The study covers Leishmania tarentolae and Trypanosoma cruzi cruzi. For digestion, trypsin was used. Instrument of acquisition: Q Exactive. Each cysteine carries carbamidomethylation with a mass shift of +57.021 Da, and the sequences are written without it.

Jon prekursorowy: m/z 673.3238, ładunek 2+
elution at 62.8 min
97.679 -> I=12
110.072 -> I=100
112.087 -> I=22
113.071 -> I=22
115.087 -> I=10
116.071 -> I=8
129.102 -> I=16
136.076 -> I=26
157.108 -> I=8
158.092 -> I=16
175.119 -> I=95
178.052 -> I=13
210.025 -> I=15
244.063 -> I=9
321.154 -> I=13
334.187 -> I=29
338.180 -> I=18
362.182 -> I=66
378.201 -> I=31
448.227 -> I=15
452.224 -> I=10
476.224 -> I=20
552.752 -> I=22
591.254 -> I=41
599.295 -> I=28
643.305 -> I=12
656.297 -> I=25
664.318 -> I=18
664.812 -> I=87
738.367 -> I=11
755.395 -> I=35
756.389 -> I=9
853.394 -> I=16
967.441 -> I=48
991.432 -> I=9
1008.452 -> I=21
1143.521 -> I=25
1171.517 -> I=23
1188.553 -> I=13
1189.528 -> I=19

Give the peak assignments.
y1	175.119
y2	338.180
y3	452.224
y4	599.295
y5	755.395
y5++	378.201
b3	362.182
b4	476.224
b5	591.254
b8	1008.452
b9	1171.517
y1-H2O	157.108
y1-NH3	158.092
y2-NH3	321.154
y5-NH3	738.367
y6-NH3	853.394
y7-NH3	967.441
y8-NH3++	552.752
b8-NH3	991.432
a3	334.187
a4	448.227
p-H2O++	664.318
p-NH3++	664.812
immonium H	110.072
immonium R-NH3	112.087
immonium Y	136.076

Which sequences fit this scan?
[Gln->pyro-Glu]-QIHNDRFNYR (99%)

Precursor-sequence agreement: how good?
Calc. m/z 673.3234, error +0.5 ppm.

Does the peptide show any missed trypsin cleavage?
Missed sites: 1, after R6.

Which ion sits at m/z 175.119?
Peak m/z 175.119 -> y1: the last residue (R), charge 1+.